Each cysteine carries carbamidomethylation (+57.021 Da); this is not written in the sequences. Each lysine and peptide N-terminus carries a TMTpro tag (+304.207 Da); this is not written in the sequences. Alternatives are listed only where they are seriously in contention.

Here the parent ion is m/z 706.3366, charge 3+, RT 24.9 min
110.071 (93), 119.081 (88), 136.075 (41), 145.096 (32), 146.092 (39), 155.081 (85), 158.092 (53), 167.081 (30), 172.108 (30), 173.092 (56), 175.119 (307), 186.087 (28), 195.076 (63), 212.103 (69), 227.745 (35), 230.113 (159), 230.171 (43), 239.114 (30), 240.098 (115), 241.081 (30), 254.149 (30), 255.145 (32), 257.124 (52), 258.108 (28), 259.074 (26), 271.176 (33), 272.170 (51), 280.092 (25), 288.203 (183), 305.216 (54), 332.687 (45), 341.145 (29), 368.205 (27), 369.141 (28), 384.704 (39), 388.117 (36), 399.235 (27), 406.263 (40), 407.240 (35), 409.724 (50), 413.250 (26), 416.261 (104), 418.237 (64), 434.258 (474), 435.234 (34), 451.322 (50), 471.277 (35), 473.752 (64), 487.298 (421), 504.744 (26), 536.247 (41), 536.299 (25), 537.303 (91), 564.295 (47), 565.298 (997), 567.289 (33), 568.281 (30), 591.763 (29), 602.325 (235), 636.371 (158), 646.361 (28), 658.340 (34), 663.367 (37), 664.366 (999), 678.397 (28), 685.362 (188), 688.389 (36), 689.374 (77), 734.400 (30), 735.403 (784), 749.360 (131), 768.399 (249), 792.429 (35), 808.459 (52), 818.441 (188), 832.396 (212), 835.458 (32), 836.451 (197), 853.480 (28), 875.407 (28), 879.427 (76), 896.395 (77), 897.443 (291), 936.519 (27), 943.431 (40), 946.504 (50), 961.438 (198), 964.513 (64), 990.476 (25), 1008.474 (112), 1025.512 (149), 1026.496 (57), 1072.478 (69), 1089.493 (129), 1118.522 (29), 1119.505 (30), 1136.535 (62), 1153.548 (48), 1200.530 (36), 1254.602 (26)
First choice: EMVATQQEM(+15.99)M(+15.99)DAQLR
P(correct): 0.99
Mods: oxidation on M9 and oxidation on M10
Elemental formula: C79[13C]7H146N22[15N]2O31S3
Error: -2.1 ppm
Explained intensity: 69%
Bond coverage: 13 of 14
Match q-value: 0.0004
Protein match: NADH dehydrogenase [ubiquinone] 1 beta subcomplex subunit 7 (NDUFB7, P17568)
Protein positions: 38-52
Order not shown by the fragments: Q7-E8
Peak labels:
664.366,b3+
565.298,b2+
735.403,b4+
434.258,b1+
487.298,y4+
175.119,y1+
602.325,y5+
832.396,y7-CH4SO+
961.438,y8-CH4SO+
836.451,b5+
818.441,b5-H2O+
685.362,y6-CH4SO+
288.203,y2+
230.113,int. TQ
636.371,a3+
749.360,y6+
1089.493,y9-CH4SO+
240.098,int. QE-H2O
416.261,y3+
537.303,a2+
155.081,int. AT-H2O
896.395,y7+
212.103,int. TQ-H2O
964.513,b6+
173.092,int. AT
305.216,tag ion
158.092,y1-NH3+
257.124,int. QQ
808.459,a5+
946.504,b6-H2O+
406.263,a1+
271.176,y2-NH3+
145.096,int. AT-CO
258.108,int. QE
646.361,b3-H2O+
936.519,a6+
399.235,y3-NH3+

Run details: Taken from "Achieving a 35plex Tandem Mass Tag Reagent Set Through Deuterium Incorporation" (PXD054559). Species: Homo sapiens. Recorded for this sample: material: cells. Digestion enzyme: trypsin. The technique used to fragment the peptides was HCD.